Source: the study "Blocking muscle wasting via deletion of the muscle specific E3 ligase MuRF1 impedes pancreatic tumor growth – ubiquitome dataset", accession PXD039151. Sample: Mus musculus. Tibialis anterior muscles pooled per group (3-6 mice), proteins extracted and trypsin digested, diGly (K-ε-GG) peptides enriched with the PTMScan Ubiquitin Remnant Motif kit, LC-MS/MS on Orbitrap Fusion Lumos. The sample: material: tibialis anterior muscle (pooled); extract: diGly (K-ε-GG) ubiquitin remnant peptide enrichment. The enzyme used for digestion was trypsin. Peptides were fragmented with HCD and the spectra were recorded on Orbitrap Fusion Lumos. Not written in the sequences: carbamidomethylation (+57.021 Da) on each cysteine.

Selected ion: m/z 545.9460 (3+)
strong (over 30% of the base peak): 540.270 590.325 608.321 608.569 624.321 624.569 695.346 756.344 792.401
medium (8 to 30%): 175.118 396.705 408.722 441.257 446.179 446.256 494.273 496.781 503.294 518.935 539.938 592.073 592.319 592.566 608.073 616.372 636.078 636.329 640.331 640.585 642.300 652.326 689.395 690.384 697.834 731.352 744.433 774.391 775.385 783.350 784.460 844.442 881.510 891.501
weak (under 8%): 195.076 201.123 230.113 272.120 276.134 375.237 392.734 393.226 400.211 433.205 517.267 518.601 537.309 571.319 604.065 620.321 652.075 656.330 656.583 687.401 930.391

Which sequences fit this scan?
ICK[GG]TNLPSNTAFR, 0.99

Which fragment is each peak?
y1: 175.118
y3: 393.226
y4: 494.273
y5: 608.321
y6: 695.346
y7: 792.401
y7^2: 396.705
b5: 731.352
b6: 844.442
y7-18: 774.391
y7-17: 775.385
precursor-18^3: 539.938
precursor-17^3: 540.270
K[GG]TNL internal: 571.319

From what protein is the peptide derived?
Xanthine dehydrogenase/oxidase (Xdh, Q00519), residues 903 to 915.

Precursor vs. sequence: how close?
Using the theoretical m/z of 545.9472, one obtains an error of -2.3 ppm.

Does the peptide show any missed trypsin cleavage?
Missed cleavages: none.

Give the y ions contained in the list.
y1, y3, y4, y5, y6 and y7.